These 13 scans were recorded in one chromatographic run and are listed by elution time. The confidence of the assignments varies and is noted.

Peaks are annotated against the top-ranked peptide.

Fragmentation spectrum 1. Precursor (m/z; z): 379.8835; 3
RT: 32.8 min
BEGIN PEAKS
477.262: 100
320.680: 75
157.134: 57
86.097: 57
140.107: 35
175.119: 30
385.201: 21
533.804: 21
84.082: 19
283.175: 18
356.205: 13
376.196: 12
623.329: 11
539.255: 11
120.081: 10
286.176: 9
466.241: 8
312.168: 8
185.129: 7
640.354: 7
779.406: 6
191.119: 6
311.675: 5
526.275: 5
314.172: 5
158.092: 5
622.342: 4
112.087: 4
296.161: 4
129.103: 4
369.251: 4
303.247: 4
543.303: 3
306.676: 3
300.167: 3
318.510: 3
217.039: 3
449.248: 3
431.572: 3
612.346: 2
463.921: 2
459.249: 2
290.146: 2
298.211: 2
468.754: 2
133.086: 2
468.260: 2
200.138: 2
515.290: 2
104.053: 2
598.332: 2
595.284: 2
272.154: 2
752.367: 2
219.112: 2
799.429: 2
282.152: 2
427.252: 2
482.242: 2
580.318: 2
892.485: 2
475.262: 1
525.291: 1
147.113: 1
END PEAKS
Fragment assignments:
  477.262 y7++
  320.680 y5++
  157.134 a2
  86.097 imm(L/I)
  175.119 y1
  385.201 y6++
  533.804 y8++
  356.205 y8+++
  376.196 y6-H2O++
  623.329 y5-NH3
  286.176 K[Propionyl]E-CO internal
  466.241 PPRD internal
  312.168 y5-NH3++
  185.129 b2
  640.354 y5
  311.675 y5-H2O++
  526.275 y4-NH3
  314.172 K[Propionyl]E internal
  158.092 y1-NH3
  622.342 y5-H2O
  112.087 imm(R-NH3)
  296.161 K[Propionyl]E-H2O internal
  369.251 b3
  543.303 y4
  318.510 y7+++
  290.146 y2
  298.211 LK[Propionyl] internal
  468.754 y7-NH3++
  468.260 y7-H2O++
  272.154 y4++
  752.367 y6-NH3
  525.291 y4-H2O
First choice: ALK[Propionyl]EPPRDR
Posterior probability: 0.90

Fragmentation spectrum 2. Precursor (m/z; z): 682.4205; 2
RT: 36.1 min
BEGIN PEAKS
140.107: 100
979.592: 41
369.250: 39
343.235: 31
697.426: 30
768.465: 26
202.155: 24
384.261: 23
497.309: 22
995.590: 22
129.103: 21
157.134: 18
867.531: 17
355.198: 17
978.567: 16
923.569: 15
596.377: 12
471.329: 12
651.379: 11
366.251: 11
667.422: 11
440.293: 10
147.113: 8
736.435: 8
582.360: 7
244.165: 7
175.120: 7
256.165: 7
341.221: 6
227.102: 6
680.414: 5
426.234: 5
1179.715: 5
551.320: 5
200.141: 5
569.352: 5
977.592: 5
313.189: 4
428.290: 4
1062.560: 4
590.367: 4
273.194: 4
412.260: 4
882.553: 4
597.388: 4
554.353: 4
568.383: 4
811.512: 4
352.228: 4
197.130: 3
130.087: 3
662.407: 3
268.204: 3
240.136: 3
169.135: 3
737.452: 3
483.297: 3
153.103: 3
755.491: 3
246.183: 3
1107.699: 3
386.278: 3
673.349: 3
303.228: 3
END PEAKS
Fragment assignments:
  369.250 b2
  343.235 y3
  697.426 y6
  768.465 y7
  497.309 b3
  995.590 y9
  129.103 y1-H2O
  157.134 a1
  867.531 y8
  355.198 PEK internal
  978.567 y9-NH3
  596.377 b4
  471.329 y4
  667.422 b5
  147.113 y1
  582.360 y5-H2O
  227.102 PE internal
  426.234 APEK internal
  1179.715 y10
  551.320 b9-NH3++
  313.189 K[Propionyl]Q internal
  568.383 a4
  352.228 b2-NH3
  197.130 PV internal
  130.087 y1-NH3
  169.135 PV-CO internal
  483.297 K[Propionyl]QVA internal
  246.183 y2
First choice: K[Propionyl]K[Propionyl]QVAPEKPVK
Posterior probability: 0.90

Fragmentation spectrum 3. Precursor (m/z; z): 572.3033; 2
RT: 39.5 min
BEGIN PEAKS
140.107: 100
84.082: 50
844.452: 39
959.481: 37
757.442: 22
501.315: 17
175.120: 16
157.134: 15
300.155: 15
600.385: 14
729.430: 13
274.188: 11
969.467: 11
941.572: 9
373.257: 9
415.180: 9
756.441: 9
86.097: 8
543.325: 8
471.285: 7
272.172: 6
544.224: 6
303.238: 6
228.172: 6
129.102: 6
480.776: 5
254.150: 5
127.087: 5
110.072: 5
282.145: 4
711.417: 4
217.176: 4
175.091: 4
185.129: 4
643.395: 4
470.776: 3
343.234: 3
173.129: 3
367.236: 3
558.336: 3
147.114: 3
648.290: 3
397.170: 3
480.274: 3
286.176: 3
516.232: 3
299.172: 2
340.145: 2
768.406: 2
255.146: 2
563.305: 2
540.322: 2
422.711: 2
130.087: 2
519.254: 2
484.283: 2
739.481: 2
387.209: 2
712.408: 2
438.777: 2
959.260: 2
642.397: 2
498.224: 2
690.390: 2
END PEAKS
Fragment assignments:
  844.452 y7
  959.481 y8
  501.315 y4
  175.120 y1
  157.134 a1
  300.155 b2
  600.385 y5
  729.430 y6
  274.188 y2
  373.257 y3
  415.180 b3
  544.224 b4
  282.145 b2-H2O
  711.417 y6-H2O
  397.170 b3-H2O
  516.232 a4
  563.305 precursor-H2O++
  484.283 y4-NH3
First choice: K[Propionyl]DDEVQVVR
Posterior probability: 0.85
Also possible: [Propionyl]-KDDEVQVVR, probability 0.05
Positional isomers that this scan does not fully resolve.

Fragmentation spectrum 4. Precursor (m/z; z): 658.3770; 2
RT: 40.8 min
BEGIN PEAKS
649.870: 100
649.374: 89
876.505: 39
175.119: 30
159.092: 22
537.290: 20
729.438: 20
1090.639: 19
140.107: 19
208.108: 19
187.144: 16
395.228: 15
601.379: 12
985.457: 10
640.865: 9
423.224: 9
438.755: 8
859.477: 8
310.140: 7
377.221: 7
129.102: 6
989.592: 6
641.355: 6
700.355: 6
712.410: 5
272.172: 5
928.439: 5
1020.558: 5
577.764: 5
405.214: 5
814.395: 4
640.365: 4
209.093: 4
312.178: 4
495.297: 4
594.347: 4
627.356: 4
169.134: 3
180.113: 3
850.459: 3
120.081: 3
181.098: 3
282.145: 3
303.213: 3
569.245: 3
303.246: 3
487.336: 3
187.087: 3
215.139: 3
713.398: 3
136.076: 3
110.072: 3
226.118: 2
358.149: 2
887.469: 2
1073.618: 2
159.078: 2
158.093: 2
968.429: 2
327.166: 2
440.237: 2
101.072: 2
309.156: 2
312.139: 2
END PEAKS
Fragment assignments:
  649.870 precursor-NH3++
  649.374 precursor-H2O++
  876.505 y6
  175.119 y1
  729.438 y5
  1090.639 y8
  208.108 b2-H2O
  187.144 TI-CO internal
  601.379 y4
  423.224 b4-NH3
  438.755 y6++
  859.477 y6-NH3
  310.140 b3-NH3
  989.592 y7
  712.410 y5-NH3
  209.093 b2-NH3
  495.297 y7++
  594.347 y9++
  120.081 imm(F)
  303.213 y2
  487.336 y3
  215.139 TI internal
  226.118 b2
  1073.618 y8-NH3
  158.093 y1-NH3
  327.166 b3
  101.072 a1
  309.156 b3-H2O
First choice: QPTIFQNK[Propionyl]KR
Posterior probability: 0.85
Also possible: QPTIFQNKK[Propionyl]R, probability 0.05
Positional isomers that this scan does not fully resolve.

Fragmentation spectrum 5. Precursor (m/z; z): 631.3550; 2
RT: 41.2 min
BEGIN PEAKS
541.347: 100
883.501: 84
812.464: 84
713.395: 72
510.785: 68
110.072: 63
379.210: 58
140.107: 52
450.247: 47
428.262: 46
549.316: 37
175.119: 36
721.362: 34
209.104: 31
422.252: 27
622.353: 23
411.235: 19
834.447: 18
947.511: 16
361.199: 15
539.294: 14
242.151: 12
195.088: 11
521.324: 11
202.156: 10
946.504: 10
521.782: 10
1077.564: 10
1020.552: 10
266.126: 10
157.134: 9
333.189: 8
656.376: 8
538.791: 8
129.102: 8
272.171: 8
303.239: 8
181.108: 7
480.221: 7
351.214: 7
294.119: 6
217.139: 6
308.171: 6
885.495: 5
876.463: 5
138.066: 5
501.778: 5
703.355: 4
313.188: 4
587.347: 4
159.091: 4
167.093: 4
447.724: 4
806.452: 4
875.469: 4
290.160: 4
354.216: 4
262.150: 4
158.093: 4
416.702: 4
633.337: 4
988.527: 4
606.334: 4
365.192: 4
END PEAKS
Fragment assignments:
  541.347 y5
  883.501 y9
  812.464 y8
  713.395 y7
  510.785 y10++
  110.072 imm(H)
  379.210 b3
  450.247 b4
  428.262 y4
  549.316 b5
  175.119 y1
  721.362 b7
  209.104 HA internal
  422.252 a4
  622.353 precursor-H2O++
  411.235 y4-NH3
  834.447 b8
  361.199 b3-H2O
  539.294 y11++
  242.151 b2
  195.088 GH internal
  521.324 a5
  1020.552 y10
  266.126 GHA internal
  157.134 a1
  656.376 y6
  181.108 HA-CO internal
  351.214 a3
  308.171 HAV internal
  501.778 y10-H2O++
  703.355 b7-H2O
  167.093 GH-CO internal
  806.452 a8
  158.093 y1-NH3
  988.527 b10
  606.334 b6
  365.192 GHAV internal
First choice: K[Propionyl]GHAVGDIPGVR
Posterior probability: 0.65
Also possible: [Propionyl]-KGHAVGDIPGVR, probability 0.20
Positional isomers that this scan does not fully resolve.

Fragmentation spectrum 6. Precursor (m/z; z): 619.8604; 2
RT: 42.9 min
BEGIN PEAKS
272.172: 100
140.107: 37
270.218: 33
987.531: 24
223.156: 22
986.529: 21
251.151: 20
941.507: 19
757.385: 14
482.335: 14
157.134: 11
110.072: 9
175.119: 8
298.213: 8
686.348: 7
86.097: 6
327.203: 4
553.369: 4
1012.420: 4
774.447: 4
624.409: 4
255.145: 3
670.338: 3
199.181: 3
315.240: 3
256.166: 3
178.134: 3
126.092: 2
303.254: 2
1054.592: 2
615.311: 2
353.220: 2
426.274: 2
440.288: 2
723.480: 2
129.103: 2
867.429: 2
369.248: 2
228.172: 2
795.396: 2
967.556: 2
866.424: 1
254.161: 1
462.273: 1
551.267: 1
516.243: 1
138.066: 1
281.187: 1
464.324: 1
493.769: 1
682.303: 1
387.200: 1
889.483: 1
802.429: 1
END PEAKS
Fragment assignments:
  272.172 y2
  270.218 a2
  941.507 y8
  757.385 y7
  482.335 b3
  157.134 a1
  175.119 y1
  298.213 b2
  686.348 y6
  86.097 imm(L/I)
  327.203 K[Propionyl]AA internal
  553.369 b4
  624.409 b5
  255.145 y2-NH3
  256.166 K[Propionyl]A internal
  1054.592 y9
  615.311 y5
  426.274 K[Propionyl]AAV internal
  440.288 IK[Propionyl]AA internal
  723.480 b6
  369.248 IK[Propionyl]A internal
  228.172 K[Propionyl]A-CO internal
  967.556 b8
  254.161 y2-H2O
  516.243 y4
  281.187 b2-NH3
  464.324 b3-H2O
  387.200 y3
First choice: K[Propionyl]IK[Propionyl]AAVEDPR
Posterior probability: 0.65
Also possible: [Propionyl]-KIK[Propionyl]AAVEDPR, probability 0.20
Positional isomers that this scan does not fully resolve.

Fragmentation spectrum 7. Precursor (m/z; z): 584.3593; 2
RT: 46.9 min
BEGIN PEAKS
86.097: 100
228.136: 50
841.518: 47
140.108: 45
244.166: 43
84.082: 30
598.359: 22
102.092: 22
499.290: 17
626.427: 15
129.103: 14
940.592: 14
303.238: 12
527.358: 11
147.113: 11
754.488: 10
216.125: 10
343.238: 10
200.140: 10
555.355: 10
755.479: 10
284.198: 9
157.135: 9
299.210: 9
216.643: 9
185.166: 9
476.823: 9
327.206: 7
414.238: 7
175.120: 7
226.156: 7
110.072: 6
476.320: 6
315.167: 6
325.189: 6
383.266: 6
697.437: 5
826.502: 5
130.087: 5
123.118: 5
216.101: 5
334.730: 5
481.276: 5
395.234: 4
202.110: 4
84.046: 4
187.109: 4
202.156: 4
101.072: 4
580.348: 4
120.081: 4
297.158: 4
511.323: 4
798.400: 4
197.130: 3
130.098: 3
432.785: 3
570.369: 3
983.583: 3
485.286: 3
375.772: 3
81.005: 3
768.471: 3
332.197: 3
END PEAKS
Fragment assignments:
  86.097 imm(L/I)
  228.136 b3
  841.518 y7
  244.166 y2
  84.082 imm(K-NH3)
  499.290 SQVK[Propionyl] internal
  626.427 y5
  129.103 y1-H2O
  940.592 y8
  527.358 y4
  147.113 y1
  754.488 y6
  343.238 y3
  200.140 a3
  284.198 VK[Propionyl] internal
  299.210 a4
  327.206 b4
  414.238 b5
  226.156 y2-H2O
  315.167 VSQ internal
  383.266 VK[Propionyl]V internal
  130.087 y1-NH3
  216.101 SQ internal
  84.046 imm(Q-NH3)
  187.109 VS internal
  101.072 imm(Q)
  297.158 VSQ-H2O internal
  511.323 QVK[Propionyl]V internal
  197.130 VP internal
First choice: GGIVSQVK[Propionyl]VPK
Posterior probability: 0.90

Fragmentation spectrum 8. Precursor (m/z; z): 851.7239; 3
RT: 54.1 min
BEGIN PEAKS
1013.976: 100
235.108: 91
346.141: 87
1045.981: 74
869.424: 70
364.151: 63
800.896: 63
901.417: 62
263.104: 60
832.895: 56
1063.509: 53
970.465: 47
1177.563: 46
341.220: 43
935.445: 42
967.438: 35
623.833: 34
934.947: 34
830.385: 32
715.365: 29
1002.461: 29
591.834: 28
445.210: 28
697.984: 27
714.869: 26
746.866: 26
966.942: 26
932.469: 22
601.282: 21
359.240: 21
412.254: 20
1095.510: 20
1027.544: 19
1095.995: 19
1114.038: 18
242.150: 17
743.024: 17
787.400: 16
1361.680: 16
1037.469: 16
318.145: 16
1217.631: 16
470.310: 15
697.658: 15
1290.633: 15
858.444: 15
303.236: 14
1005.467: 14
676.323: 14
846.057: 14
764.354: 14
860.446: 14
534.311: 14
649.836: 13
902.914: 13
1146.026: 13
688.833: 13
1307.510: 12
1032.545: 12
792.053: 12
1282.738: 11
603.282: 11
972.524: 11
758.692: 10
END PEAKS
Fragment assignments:
  1013.976 y17-CH4SO++
  235.108 a2
  346.141 b3-H2O
  1045.981 y17++
  869.424 y14-CH4SO++
  364.151 b3
  800.896 y13-CH4SO++
  901.417 y14++
  263.104 b2
  832.895 y13++
  1063.509 y18-CH4SO++
  970.465 y16-CH4SO++
  935.445 y15-CH4SO++ isotope
  967.438 y15++ isotope
  623.833 y9++
  934.947 y15-CH4SO++
  830.385 precursor-CH4SO+++
  715.365 y11-CH4SO++ isotope
  1002.461 y16++
  591.834 y9-CH4SO++
  445.210 b4-H2O
  714.869 y11-CH4SO++
  746.866 y11++
  966.942 y15++
  1095.510 y18++
  1114.038 y19-CH4SO++
  1361.680 y10
  1037.469 y17-NH3++
  470.310 y4-CH4SO
  846.057 precursor-NH3+++
  764.354 y19+++
  534.311 y4
  1146.026 y19++
  1307.510 b12
  603.282 b6-H2O
First choice: DFTVSAMHGDMDQK[Propionyl]ERDVIM[Oxidation]R
Posterior probability: 0.85

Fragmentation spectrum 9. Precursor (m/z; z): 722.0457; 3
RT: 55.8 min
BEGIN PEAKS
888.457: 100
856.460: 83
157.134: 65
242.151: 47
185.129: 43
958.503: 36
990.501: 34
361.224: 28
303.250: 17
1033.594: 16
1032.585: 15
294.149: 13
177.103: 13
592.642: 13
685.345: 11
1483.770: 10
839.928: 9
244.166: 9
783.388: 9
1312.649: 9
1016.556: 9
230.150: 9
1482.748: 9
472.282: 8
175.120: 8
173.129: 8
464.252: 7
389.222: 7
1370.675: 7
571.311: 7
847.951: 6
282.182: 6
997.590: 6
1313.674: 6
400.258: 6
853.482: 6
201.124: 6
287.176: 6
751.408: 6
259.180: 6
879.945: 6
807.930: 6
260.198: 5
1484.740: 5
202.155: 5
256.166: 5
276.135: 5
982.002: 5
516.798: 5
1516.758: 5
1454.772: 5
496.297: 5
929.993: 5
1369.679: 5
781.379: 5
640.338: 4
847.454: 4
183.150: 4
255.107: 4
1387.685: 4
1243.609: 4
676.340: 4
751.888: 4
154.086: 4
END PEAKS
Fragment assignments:
  888.457 y15++
  856.460 y15-CH4SO++
  157.134 a2
  242.151 b3
  185.129 b2
  958.503 y17-CH4SO++
  990.501 y17++
  361.224 a4
  294.149 y2
  839.928 y14++
  783.388 y13++
  230.150 y2-CH4SO
  464.252 y4
  389.222 b4
  282.182 PK[Propionyl] internal
  400.258 y4-CH4SO
  879.945 y15-NH3++
  807.930 y14-CH4SO++
  781.379 y7
  676.340 y6-H2O
First choice: ALGFPLERPK[Propionyl]SMSTEGLM[Oxidation]K
Posterior probability: 0.35

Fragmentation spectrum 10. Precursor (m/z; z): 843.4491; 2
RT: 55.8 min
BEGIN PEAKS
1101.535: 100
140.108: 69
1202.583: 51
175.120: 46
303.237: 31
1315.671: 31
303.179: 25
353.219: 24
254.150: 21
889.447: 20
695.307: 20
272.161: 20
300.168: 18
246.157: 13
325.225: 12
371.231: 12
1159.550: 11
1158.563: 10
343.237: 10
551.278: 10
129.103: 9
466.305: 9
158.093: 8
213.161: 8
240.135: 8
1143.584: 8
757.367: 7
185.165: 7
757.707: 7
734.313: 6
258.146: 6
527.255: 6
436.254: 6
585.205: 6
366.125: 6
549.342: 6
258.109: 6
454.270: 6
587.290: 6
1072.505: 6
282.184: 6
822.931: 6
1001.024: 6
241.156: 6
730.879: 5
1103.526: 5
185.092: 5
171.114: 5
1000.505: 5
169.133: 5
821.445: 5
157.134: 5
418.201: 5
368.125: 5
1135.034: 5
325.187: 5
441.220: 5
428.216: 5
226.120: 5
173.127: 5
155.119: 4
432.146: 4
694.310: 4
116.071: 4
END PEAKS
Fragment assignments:
  1101.535 y9
  1202.583 y10
  175.120 y1
  1315.671 y11
  303.179 y3
  353.219 b4-H2O
  254.150 b3-H2O
  889.447 y7
  272.161 b3
  246.157 y2
  371.231 b4
  343.237 a4
  551.278 y9++
  466.305 b5-H2O
  158.093 y1-NH3
  213.161 VI internal
  240.135 GTV-H2O internal
  185.165 VI-CO internal
  258.146 GTV internal
  171.114 b2
  418.201 y4
  428.216 K[Propionyl]DGA internal
First choice: LGTVITPDTWK[Propionyl]DGAR
Posterior probability: 0.85

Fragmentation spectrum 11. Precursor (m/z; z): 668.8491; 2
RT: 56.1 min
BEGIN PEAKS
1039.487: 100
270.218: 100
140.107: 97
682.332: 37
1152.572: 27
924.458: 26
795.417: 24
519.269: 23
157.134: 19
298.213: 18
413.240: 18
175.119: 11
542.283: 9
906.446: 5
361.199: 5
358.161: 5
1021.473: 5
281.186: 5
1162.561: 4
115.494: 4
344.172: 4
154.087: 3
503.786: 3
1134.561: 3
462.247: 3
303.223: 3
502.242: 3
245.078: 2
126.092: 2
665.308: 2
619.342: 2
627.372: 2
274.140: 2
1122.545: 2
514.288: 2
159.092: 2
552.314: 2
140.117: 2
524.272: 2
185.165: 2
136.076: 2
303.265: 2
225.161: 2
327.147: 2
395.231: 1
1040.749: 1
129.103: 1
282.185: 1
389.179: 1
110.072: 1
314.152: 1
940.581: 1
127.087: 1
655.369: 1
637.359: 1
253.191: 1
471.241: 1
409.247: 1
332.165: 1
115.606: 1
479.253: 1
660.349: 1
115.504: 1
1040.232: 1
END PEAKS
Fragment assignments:
  1039.487 y8
  270.218 a2
  682.332 y5
  1152.572 y9
  924.458 y7
  795.417 y6
  519.269 y4
  157.134 a1
  298.213 b2
  413.240 b3
  175.119 y1
  542.283 b4
  906.446 y7-H2O
  361.199 y2
  358.161 LDE internal
  1021.473 y8-H2O
  281.186 b2-NH3
  344.172 y2-NH3
  1134.561 y9-H2O
  462.247 y3
  502.242 y4-NH3
  245.078 DE internal
  665.308 y5-NH3
  627.372 a5
  514.288 a4
  159.092 imm(W)
  524.272 b4-H2O
  136.076 imm(Y)
  395.231 b3-H2O
  655.369 b5
  637.359 b5-H2O
First choice: K[Propionyl]LDELYGTWR
Posterior probability: 0.90

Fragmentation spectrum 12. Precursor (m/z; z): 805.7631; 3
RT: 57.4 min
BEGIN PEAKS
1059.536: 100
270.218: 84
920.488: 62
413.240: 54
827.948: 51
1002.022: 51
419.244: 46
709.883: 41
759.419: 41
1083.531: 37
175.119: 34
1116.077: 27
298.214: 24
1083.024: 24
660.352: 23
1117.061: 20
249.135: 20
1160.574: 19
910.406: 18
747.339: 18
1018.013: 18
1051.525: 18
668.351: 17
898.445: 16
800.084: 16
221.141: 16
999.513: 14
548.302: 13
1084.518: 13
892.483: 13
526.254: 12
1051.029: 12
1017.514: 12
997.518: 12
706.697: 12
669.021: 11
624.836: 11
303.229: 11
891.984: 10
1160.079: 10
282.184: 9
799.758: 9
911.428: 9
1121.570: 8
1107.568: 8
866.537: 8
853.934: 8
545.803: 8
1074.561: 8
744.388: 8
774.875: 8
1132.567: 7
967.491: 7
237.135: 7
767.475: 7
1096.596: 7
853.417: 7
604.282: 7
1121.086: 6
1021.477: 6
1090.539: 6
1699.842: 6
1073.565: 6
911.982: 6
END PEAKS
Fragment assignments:
  1059.536 y19++
  270.218 a2
  920.488 y17++
  413.240 b3
  827.948 y15++
  1002.022 y18++
  419.244 y3
  709.883 y13++
  759.419 y14++
  175.119 y1
  1116.077 y20++
  298.214 b2
  660.352 y12++
  1051.525 y19-NH3++ isotope
  668.351 y18+++
  898.445 b7
  800.084 precursor-NH3+++
  892.483 y16++ isotope
  1051.029 y19-NH3++
  997.518 b8
  706.697 y19+++
  624.836 y11++
  891.984 y16++
  799.758 precursor-H2O+++
  1107.568 y20-NH3++
  545.803 y9++
  744.388 y20+++
  237.135 HV internal
  1121.086 b20++
  1073.565 y9-NH3
  911.982 y17-NH3++
First choice: K[Propionyl]LDYGQHVVAGTPGRVFDMIR
Posterior probability: 0.90

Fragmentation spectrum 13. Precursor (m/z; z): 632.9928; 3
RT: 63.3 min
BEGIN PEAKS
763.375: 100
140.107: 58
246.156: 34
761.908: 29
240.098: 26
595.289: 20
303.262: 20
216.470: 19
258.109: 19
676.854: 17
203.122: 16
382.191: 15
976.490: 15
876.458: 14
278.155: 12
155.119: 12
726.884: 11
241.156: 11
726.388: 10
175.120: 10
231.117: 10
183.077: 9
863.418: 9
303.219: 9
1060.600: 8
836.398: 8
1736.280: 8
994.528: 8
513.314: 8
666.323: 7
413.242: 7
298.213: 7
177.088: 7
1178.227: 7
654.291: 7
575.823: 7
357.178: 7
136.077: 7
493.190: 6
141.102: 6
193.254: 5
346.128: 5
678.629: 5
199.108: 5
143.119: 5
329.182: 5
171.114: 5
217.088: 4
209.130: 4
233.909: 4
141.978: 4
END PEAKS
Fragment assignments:
  763.375 y7
  246.156 y2
  595.289 y5
  203.122 a2
  382.191 y7++
  876.458 y8
  175.120 y1
  231.117 b2
  836.398 b7
  666.323 y6
  413.242 DLK[Propionyl] internal
  346.128 TED internal
First choice: VMFTEDLK[Propionyl]LPASFDAR at M+1
Posterior probability: 0.90

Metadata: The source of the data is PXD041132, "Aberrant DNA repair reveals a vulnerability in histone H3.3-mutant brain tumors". Source organism: Homo sapiens. The study asks how pediatric glioma histone H3.3 mutations (K27M, G34R, G34V) affect histone modifications alongside aberrant DNA repair. U2OS cells expressing SNAP-tagged wild-type or mutant H3.3 were extracted, and histone bands were profiled for post-translational modifications by label-free LC-MS/MS, with solvent blanks included. Experimental condition: strain: U2OS; material: cells (histone gel bands from total extract). The enzyme used for digestion was trypsin. Run on Q Exactive HF, fragmented with HCD.